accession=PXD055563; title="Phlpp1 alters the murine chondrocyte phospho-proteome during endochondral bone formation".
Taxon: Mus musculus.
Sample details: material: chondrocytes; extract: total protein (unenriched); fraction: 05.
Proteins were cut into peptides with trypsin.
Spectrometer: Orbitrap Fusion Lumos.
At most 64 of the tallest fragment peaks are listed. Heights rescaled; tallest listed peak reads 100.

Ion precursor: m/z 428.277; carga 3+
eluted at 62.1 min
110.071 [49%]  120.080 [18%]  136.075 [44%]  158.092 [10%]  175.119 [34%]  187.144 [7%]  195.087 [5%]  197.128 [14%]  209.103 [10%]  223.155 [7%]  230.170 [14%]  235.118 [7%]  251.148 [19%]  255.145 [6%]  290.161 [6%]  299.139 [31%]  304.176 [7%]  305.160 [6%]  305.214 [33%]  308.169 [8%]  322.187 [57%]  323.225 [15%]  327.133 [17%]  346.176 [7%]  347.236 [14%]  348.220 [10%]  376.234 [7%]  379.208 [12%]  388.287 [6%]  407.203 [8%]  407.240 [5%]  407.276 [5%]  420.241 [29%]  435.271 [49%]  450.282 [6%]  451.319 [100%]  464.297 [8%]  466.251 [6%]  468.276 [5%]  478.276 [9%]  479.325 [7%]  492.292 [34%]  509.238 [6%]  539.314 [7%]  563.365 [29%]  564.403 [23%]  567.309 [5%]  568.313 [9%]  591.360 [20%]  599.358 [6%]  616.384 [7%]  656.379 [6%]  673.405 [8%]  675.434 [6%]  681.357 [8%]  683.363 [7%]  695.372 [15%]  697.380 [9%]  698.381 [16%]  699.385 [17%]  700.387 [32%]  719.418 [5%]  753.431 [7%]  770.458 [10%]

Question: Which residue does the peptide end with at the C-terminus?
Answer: K = lysine.

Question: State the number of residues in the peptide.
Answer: Peptide length = 9 residues.

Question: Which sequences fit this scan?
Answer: LAHLGVQIK(tmtpro) 0.99

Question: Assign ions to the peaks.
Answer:
mz,ion
110.071,Imm-H
304.176,b3-H2O+
305.214,whole tag
308.169,int HLG
322.187,b3+
379.208,int AHLG
407.240,int HLGV
407.276,a4+
435.271,b4+
451.319,y1+
464.297,a5+
492.292,b5+
563.365,a6+
564.403,y2+
591.360,b6+
675.434,y3-NH3+
719.418,b7+

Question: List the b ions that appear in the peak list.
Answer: b3, b4, b5, b6 and b7.